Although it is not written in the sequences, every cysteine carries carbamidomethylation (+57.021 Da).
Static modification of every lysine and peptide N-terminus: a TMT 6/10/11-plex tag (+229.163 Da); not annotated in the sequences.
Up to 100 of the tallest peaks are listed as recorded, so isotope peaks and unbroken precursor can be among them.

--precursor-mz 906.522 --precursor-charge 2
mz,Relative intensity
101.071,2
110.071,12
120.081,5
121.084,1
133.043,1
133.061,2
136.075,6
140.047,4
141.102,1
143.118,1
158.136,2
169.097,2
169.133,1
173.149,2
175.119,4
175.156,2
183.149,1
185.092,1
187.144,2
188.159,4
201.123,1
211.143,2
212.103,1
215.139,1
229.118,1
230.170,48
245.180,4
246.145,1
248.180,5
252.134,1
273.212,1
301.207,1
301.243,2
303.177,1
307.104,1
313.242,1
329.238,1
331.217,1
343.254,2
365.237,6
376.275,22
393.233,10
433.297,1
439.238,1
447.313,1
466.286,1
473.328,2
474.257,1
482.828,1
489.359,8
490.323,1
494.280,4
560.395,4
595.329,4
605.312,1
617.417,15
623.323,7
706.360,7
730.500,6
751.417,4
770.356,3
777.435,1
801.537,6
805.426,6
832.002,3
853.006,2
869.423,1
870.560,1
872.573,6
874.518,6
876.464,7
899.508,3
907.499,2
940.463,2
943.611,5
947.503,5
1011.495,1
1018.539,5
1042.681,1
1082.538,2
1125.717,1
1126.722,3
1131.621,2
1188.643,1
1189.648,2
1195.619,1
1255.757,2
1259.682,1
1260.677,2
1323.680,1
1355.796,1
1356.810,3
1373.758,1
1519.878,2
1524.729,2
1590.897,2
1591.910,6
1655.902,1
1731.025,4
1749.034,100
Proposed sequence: YTEM(ox)VAAAIGALK (confident)
PTMs: oxidation on M4; Chemical formula: C76[13C]8H140N16[15N]2O23S; Calculated monoisotopic mass: 1811.0269 Da; Matched intensity: 47%; Neutral mass: 1811.029 Da; Residues the ladder does not order: none
Fragment assignments:
mz,ion
376.275,y1+
489.359,y2+
560.395,y3+
617.417,y4+
730.500,y5+
801.537,y6+
872.573,y7+
943.611,y8+
1042.681,y9+
393.233,b1+
494.280,b2+
623.323,b3+
770.356,b4+
869.423,b5+
940.463,b6+
1011.495,b7+
1082.538,b8+
1195.619,b9+
1323.680,b11+
1125.717,y10-CH4SO+
605.312,b3-H2O+
706.360,b4-CH4SO+
805.426,b5-CH4SO+
876.464,b6-CH4SO+
947.503,b7-CH4SO+
1018.539,b8-CH4SO+
1131.621,b9-CH4SO+
1188.643,b10-CH4SO+
1259.682,b11-CH4SO+
365.237,a1+
466.286,a2+
595.329,a3+
874.518,precursor-CH4SO++
136.075,Y immonium
230.170,tag ion

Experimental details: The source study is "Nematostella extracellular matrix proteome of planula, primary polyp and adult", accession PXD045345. Sampled organism(s): Nematostella vectensis. The study defines the extracellular matrix proteome (matrisome) of the sea anemone Nematostella vectensis and how it changes across life stages. Decellularized mesoglea from planula larvae (3 dpf), primary polyps (10 dpf) and adults was analysed in biological triplicates by TMT9plex quantitative proteomics with high pH fractionation. Sample conditions: material: decellularized mesoglea (extracellular matrix). Cleavage enzyme: trypsin. Source instrument: Q Exactive.